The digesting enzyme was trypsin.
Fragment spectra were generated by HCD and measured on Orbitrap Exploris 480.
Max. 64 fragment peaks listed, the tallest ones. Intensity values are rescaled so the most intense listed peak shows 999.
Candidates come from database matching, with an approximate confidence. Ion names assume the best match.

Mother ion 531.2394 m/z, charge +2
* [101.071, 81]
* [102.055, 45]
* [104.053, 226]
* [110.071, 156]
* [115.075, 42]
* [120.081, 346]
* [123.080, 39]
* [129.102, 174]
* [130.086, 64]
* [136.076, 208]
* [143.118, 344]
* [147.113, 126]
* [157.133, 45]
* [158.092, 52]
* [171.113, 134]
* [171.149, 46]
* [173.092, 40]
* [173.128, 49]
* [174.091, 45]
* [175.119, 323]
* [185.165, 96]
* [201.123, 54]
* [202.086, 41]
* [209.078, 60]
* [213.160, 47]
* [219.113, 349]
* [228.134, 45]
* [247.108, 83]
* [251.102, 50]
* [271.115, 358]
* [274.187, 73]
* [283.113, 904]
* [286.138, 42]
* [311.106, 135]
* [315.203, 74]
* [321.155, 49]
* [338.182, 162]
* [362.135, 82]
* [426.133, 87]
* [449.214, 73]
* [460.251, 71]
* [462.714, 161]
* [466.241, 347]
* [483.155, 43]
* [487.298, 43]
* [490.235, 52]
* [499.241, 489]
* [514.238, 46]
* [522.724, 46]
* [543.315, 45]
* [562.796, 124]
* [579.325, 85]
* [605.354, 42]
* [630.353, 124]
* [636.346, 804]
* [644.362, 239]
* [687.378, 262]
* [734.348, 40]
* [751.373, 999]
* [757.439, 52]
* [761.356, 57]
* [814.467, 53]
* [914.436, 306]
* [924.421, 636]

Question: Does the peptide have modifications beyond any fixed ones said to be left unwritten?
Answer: Yes. Modification list: oxidation on M1.

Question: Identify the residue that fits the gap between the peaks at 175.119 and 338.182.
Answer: The two peaks differ by 163.063; this matches tyrosine (Y), residue mass 163.063.

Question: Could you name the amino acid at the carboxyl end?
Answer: Arginine, written R.

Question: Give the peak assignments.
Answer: y1 +R 175.119, y2 +Y 338.182, y3 +Q 466.241, y4 +I 579.325, y5 +G 636.346, y6 +D 751.373, y7 +Y 914.436, b2 +M(ox)Y 311.106, b3 +D 426.133, b4 +G 483.155, y1-NH3 158.092, y2-NH3 321.155, y3-NH3 449.214, y6-NH3 734.348, b2-CH4SO 247.108, b3-CH4SO 362.135, a2 283.113, p-CH4SO++ 499.241, p-NH3++ 522.724, int. GI-CO 143.118, int. GI 171.113, int. DGI 286.138, imm Q 101.071, imm M 104.053, imm Y 136.076

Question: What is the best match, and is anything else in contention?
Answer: M(ox)YDGIQYR
Probability correct: 99%

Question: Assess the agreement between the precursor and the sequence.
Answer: Since the calculated m/z is 531.2397, the error works out to -0.5 ppm.

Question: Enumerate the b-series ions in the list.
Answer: b2, b3 and b4.

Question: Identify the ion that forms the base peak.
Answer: The ion at m/z 751.373 is y6, corresponding to the last 6 residues (DGIQYR), charge 1+.